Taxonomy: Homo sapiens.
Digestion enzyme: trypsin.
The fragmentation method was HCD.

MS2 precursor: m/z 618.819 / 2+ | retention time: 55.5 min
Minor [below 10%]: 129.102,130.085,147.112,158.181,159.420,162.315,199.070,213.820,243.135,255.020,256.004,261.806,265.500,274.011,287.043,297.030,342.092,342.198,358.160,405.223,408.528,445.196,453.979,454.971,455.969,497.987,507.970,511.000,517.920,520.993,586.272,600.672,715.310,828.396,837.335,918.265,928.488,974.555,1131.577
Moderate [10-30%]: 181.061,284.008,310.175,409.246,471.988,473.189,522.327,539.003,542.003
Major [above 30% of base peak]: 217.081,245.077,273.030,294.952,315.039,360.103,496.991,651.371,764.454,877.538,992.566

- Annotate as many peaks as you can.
  360.103: b3; 764.454: y6; 992.566: y8; 245.077: b2; 217.081: a2; 651.371: y5; 877.538: y7; 473.189: b4; 310.175: y2; 522.327: y4; 409.246: y3; 715.310: b6; 147.112: y1; 586.272: b5; 974.555: y8-H2O; 828.396: b7; 358.160: int. Q(deam)DL; 342.092: b3-H2O; 129.102: y1-H2O; 243.135: int. LE; 130.085: y1-NH3

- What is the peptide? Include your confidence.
  DQ(deam)DLLEIVYK, probability 0.99

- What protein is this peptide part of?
  Guanylyl cyclase-activating protein 3 (GUCA1C, O95843), residues 162 to 171.

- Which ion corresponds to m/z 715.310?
  That's b6 at m/z 715.310, in other words the first 6 residues (DQDLLE), charge 1+.

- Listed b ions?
  b2, b3, b4, b5, b6 and b7.